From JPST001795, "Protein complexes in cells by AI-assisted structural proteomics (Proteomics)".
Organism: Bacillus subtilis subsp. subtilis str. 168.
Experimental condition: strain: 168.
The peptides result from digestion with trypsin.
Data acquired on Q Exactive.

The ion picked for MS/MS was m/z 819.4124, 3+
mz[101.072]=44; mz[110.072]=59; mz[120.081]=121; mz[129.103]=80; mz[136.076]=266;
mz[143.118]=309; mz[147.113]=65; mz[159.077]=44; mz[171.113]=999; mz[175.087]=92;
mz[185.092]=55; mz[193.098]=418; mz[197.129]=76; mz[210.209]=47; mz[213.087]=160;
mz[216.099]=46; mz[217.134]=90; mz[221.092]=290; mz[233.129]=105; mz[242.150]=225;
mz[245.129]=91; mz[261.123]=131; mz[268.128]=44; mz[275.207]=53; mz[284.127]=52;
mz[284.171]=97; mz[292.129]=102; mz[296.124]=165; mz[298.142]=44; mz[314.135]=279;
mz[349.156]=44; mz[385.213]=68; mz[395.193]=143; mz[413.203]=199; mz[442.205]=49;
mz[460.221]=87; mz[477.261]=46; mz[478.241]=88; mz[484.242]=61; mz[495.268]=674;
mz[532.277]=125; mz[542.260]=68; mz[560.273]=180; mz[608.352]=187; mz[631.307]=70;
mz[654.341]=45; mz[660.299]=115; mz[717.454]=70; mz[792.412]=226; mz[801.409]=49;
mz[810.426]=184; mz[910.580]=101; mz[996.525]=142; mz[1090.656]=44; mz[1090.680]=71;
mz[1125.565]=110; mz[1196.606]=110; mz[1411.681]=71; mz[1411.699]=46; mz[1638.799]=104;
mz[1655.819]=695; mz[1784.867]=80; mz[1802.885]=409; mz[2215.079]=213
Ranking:
1. VAAPDTVFPFSQAESVW(+15.99)LPNHK [90%]
Mods: oxidation on W17 | Elemental formula: C114H166N28O33 | Calculated monoisotopic mass: 2455.2172 Da | Precursor mass error: -0.7 ppm | Source protein: Pyruvate dehydrogenase E1 component subunit beta (pdhB, P21882) | Organism: Bacillus subtilis | Precursor neutral mass: 2455.215 Da
Fragment assignments:
mz[101.072]=44 <imm. Q>; mz[110.072]=59 <imm. H>; mz[120.081]=121 <imm. F>; mz[129.103]=80 <y1-H2O>; mz[136.076]=266 <unknown>;
mz[143.118]=309 <a2>; mz[147.113]=65 <y1>; mz[159.077]=44 <unknown>; mz[171.113]=999 <b2>; mz[175.087]=92 <unknown>;
mz[185.092]=55 <internal PD-CO>; mz[193.098]=418 <unknown>; mz[197.129]=76 <unknown>; mz[210.209]=47 <unknown>; mz[213.087]=160 <internal PD>;
mz[216.099]=46 <internal SQ>; mz[217.134]=90 <internal FP-CO>; mz[221.092]=290 <unknown>; mz[233.129]=105 <unknown>; mz[242.150]=225 <b3>;
mz[245.129]=91 <internal FP>; mz[261.123]=131 <unknown>; mz[268.128]=44 <unknown>; mz[275.207]=53 <unknown>; mz[284.127]=52 <internal APD>;
mz[284.171]=97 <y2>; mz[292.129]=102 <unknown>; mz[296.124]=165 <internal PDT-H2O>; mz[298.142]=44 <unknown>; mz[314.135]=279 <internal PDT>;
mz[349.156]=44 <unknown>; mz[385.213]=68 <unknown>; mz[395.193]=143 <unknown>; mz[413.203]=199 <internal PDTV>; mz[442.205]=49 <unknown>;
mz[460.221]=87 <internal PFSQ>; mz[477.261]=46 <unknown>; mz[478.241]=88 <y4-NH3>; mz[484.242]=61 <unknown>; mz[495.268]=674 <y4>;
mz[532.277]=125 <unknown>; mz[542.260]=68 <unknown>; mz[560.273]=180 <internal PDTVF>; mz[608.352]=187 <y5>; mz[631.307]=70 <unknown>;
mz[654.341]=45 <b7>; mz[660.299]=115 <internal PFSQAE>; mz[717.454]=70 <unknown>; mz[792.412]=226 <unknown>; mz[801.409]=49 <b8>;
mz[810.426]=184 <y6>; mz[910.580]=101 <unknown>; mz[996.525]=142 <y8>; mz[1090.656]=44 <unknown>; mz[1090.680]=71 <unknown>;
mz[1125.565]=110 <y9>; mz[1196.606]=110 <y10>; mz[1411.681]=71 <unknown>; mz[1411.699]=46 <y12>; mz[1638.799]=104 <y14-NH3>;
mz[1655.819]=695 <y14>; mz[1784.867]=80 <y15-H2O>; mz[1802.885]=409 <y15>; mz[2215.079]=213 <y19>